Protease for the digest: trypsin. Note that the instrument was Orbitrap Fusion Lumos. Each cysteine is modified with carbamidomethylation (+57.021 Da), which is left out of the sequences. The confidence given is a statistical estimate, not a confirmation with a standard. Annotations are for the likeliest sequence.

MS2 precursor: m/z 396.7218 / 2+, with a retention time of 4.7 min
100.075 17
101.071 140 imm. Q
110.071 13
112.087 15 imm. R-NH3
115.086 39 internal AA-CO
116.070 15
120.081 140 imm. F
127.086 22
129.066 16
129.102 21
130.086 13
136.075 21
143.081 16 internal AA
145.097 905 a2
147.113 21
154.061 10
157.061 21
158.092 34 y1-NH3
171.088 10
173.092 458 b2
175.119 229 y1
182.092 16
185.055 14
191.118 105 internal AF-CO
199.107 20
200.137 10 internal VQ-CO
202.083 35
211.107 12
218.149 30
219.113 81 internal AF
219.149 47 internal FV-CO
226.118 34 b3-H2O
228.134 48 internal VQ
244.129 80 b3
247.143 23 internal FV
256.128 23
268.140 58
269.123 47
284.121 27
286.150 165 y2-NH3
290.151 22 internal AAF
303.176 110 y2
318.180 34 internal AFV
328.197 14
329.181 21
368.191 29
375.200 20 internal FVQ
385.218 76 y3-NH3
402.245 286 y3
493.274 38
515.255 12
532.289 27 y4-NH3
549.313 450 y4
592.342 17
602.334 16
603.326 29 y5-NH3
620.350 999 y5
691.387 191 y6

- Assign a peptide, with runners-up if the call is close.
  {"TAAFVQR": 0.99}

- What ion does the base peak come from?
  m/z: 620.350 | Ion: y5 | Description: the last 5 residues (AFVQR), charge 1+

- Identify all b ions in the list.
  b2 and b3.